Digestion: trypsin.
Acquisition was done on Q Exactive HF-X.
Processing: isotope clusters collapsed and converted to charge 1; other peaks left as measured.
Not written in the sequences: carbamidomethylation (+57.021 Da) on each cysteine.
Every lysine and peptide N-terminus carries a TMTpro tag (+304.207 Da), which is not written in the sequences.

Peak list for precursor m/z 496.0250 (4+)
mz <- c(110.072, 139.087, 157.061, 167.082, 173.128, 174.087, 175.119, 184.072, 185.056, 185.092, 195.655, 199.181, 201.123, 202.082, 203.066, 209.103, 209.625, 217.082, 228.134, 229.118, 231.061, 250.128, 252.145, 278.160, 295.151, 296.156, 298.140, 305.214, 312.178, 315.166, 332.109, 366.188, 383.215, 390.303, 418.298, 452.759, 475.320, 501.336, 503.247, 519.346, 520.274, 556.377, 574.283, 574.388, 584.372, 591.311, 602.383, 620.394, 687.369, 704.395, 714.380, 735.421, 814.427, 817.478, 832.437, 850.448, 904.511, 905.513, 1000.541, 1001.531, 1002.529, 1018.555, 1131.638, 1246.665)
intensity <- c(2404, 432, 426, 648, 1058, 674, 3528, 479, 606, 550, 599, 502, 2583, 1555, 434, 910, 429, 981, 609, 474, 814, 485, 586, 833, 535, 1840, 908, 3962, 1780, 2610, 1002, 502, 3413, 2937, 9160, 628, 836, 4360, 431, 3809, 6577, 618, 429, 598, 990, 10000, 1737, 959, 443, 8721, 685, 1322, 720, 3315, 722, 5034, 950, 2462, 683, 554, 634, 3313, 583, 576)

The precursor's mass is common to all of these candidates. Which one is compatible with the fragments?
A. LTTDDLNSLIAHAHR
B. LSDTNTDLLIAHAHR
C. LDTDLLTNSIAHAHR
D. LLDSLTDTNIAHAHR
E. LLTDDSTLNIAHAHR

(A)
The counts of b and y ions that match are 18 for A, 9 for B, 8 for C, 8 for D and 8 for E.

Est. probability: 99%
Interpreted peaks: 110.072 H immonium, 173.128 int. SL-CO, 174.087 int. NS-CO, 175.119 y1, 184.072 int. NS-H2O, 201.123 int. SL, 202.082 int. NS, 203.066 int. DD-CO, 209.103 int. AH, 217.082 int. TD, 228.134 int. LN, 229.118 int. DL, 231.061 int. DD, 295.151 y2-NH3, 296.156 y5 2+, 305.214 tag ion, 312.178 y2, 315.166 int. LNS, 332.109 int. TDD, 366.188 y3-NH3, 383.215 y3, 390.303 a1, 418.298 b1, 452.759 y8 2+, 501.336 b2-H2O, 503.247 y4-NH3, 519.346 b2, 520.274 y4, 574.283 y5-NH3, 591.311 y5, 602.383 b3-H2O, 620.394 b3, 687.369 y6-NH3, 704.395 y6, 735.421 b4, 817.478 y7, 832.437 b5-H2O, 850.448 b5, 904.511 y8, 1000.541 y9-H2O, 1001.531 y9-NH3, 1002.529 y9-NH3 13C, 1018.555 y9, 1131.638 y10, 1246.665 y11